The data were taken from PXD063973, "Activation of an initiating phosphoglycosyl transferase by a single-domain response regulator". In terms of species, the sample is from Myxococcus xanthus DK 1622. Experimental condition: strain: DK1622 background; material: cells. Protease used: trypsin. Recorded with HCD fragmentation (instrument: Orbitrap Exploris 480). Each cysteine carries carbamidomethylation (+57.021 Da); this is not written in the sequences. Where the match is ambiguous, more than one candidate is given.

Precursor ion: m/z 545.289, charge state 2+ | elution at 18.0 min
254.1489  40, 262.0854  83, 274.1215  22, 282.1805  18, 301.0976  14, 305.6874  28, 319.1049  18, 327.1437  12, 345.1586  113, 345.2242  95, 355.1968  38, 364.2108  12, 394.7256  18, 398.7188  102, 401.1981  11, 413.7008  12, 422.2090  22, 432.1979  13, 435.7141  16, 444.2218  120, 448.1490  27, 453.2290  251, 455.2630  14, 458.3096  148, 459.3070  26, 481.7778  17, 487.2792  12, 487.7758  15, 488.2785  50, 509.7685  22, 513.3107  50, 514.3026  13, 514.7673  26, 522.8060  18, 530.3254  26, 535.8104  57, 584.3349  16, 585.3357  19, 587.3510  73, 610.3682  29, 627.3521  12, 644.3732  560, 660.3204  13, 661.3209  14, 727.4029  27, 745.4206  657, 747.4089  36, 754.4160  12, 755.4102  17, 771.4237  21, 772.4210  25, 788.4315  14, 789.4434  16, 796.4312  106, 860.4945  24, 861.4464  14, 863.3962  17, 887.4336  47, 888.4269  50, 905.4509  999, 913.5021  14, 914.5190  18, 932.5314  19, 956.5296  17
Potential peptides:
#1 AICTGELVAR: 0.99
Modifications: only the fixed ones
Formula: C45H80N14O15S
Calculated monoisotopic mass: 1088.5648 Da
Explained intensity: 75%
Cleavages seen: 7 of 9
Organism: Myxococcus xanthus
Observed mass: 1088.563 Da
Order not fixed by the main ion series: V8-R10
Fragment matches: 262.0854 = int(CT), 274.1215 = int(IC), 301.0976 = int(CTG-H2O), 319.1049 = int(CTG), 345.1586 = b3, 345.2242 = y3, 364.2108 = y7-H2O(2+), 444.2218 = y8-H2O(2+), 448.1490 = int(CTGE), 453.2290 = y8(2+), 458.3096 = y4, 509.7685 = y9(2+), 587.3510 = y5, 627.3521 = y6-NH3, 644.3732 = y6, 727.4029 = y7-H2O, 745.4206 = y7, 887.4336 = y8-H2O, 888.4269 = y8-NH3, 905.4509 = y8